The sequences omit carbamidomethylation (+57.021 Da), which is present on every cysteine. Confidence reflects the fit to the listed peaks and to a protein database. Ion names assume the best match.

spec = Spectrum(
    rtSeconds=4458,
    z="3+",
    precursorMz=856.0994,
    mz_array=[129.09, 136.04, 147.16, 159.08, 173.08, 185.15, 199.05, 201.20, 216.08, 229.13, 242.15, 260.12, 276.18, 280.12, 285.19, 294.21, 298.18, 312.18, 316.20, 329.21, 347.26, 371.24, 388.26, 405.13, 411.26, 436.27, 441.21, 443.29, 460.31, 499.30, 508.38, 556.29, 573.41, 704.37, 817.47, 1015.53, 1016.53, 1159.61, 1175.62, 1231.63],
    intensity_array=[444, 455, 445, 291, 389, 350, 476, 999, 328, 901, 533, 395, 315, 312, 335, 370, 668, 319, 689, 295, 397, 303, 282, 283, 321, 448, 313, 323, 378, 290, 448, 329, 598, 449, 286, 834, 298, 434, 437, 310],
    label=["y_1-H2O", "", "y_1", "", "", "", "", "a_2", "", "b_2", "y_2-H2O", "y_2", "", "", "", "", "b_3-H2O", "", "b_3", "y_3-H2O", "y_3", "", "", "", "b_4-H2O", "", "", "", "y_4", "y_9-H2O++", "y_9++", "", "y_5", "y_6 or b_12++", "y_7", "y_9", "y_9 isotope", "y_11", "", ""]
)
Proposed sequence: VESIQCFQNTEAGSPTIMLLSLK, probability 99%
Explained intensity: 59%
Protein match: Helicase-like transcription factor (HLTF, Q14527)
Location: 891-913
Species: Homo sapiens
Observed mass: 2565.276 Da
Order not fixed by the main ion series: V1-E2, I4-A12, G13-S14, P15-T16, I17-M18

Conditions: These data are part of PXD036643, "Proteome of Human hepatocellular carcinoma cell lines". The sample was prepared from Homo sapiens. Experimental condition: run type: fraction series; strain: HCCLM3; material: cultured cells; health: hepatocellular carcinoma; medium: DMEM with 10% fetal bovine serum; extract: whole-cell lysate tryptic peptides, high-pH reversed-phase fractionated; fraction: 1. Proteins were subjected to digestion with trypsin. Acquisition: HCD on Q Exactive HF. The fragment scans are low resolution (about ±0.5 m/z).